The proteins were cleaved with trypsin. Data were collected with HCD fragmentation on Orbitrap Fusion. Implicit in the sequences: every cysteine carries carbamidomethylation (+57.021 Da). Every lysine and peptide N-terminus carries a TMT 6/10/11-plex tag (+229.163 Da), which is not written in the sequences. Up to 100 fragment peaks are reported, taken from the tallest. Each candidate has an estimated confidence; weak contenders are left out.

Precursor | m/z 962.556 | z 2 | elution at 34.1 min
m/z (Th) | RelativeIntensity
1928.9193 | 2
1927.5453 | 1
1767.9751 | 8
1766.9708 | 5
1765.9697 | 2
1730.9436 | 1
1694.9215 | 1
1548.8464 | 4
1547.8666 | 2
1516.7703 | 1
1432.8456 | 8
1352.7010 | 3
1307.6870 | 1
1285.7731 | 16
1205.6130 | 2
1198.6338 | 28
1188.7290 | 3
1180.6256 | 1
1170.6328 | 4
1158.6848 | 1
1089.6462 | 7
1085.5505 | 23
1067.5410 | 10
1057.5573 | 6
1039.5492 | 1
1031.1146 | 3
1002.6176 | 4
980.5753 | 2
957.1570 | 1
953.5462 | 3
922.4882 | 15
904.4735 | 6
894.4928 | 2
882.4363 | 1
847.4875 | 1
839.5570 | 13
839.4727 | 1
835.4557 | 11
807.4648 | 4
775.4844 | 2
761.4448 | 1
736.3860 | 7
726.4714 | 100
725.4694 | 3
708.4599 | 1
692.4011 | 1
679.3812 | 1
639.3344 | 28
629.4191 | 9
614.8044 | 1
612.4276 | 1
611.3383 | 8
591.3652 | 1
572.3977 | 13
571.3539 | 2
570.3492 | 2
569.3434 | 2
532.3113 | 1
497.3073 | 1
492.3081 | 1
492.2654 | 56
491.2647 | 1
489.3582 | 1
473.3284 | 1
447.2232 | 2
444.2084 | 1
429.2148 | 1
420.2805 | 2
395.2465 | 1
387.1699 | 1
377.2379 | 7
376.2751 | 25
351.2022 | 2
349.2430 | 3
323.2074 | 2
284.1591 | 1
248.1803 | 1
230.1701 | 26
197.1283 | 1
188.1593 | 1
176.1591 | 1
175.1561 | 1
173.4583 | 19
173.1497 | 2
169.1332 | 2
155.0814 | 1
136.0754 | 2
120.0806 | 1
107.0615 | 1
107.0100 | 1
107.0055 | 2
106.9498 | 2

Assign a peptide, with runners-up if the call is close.
FDFPVSYLPGPVK, probability 99%

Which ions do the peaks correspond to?
y5 726.4714, b2 492.2654, b3 639.3344, b8 1198.6338, whole tag 230.1701, y1 376.2751, b7 1085.5505, y10 1285.7731, b6 922.4882, y3 572.3977, y6 839.5570, b5 835.4557, b7-H2O 1067.5410, y4 629.4191, y11 1432.8456, a3 611.3383, b1 377.2379, b4 736.3860, y8 1089.6462, a7 1057.5573, b6-H2O 904.4735, y7 1002.6176, a5 807.4648, a8 1170.6328, y9 1188.7290, a1 349.2430, b10 1352.7010, prec-H2O++ 953.5462, int. PGPV 351.2022, int. PV-CO 169.1332, immonium Y 136.0754, int. PVSY 447.2232, y6++ 420.2805, y12 1547.8666, a6 894.4928, b8-H2O 1180.6256, immonium F 120.0806, int. PV 197.1283, int. PG 155.0814, int. PVS 284.1591

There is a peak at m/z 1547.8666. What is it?
The signal at m/z 1547.8666 corresponds to y12, namely the last 12 residues (DFPVSYLPGPVK), charge 1+.

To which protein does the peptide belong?
Sphingomyelin phosphodiesterase 4 (SMPD4, Q9NXE4), residues 146 to 158.